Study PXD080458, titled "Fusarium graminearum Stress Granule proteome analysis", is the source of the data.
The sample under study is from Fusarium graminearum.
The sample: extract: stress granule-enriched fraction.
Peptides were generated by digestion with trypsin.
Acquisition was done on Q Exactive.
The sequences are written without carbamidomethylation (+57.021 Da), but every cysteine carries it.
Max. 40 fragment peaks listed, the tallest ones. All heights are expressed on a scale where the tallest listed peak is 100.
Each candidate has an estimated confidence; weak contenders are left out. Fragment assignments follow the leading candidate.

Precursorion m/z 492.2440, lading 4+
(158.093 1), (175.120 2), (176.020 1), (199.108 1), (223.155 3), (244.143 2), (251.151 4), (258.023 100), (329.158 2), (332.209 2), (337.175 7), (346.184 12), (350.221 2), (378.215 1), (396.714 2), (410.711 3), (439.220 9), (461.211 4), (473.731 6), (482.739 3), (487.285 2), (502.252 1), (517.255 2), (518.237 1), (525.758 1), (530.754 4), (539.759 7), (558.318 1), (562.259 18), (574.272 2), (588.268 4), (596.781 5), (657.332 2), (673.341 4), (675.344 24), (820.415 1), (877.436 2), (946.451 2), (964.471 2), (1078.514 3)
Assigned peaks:
* 158.093 = y1-NH3
* 175.120 = y1
* 223.155 = a2
* 244.143 = b4++
* 251.151 = b2
* 329.158 = y3-NH3
* 332.209 = b3-H2O
* 337.175 = b6++
* 346.184 = y3
* 350.221 = b3
* 410.711 = b7++
* 439.220 = b8++
* 461.211 = y4
* 473.731 = b9-H2O++
* 482.739 = b9++
* 487.285 = b4
* 530.754 = b10-H2O++
* 539.759 = b10++
* 558.318 = b5
* 562.259 = y5
* 588.268 = b11-NH3++
* 596.781 = b11++
* 657.332 = y6-H2O
* 673.341 = b6
* 675.344 = y6
* 820.415 = b7
* 877.436 = b8
* 946.451 = b9-H2O
* 964.471 = b9
* 1078.514 = b10
Peptide call: HLVHADFGSNNVLTDNGR - near certain, 99%
PTMs: none
Molecular formula: C83H128N28O28
Error: +0.8 ppm
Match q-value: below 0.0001
From protein: Hygromycin resistance protein (Q20BM3)
Neutral mass: 1964.947 Da
Order not shown by the fragments: H1-L2, N16-G17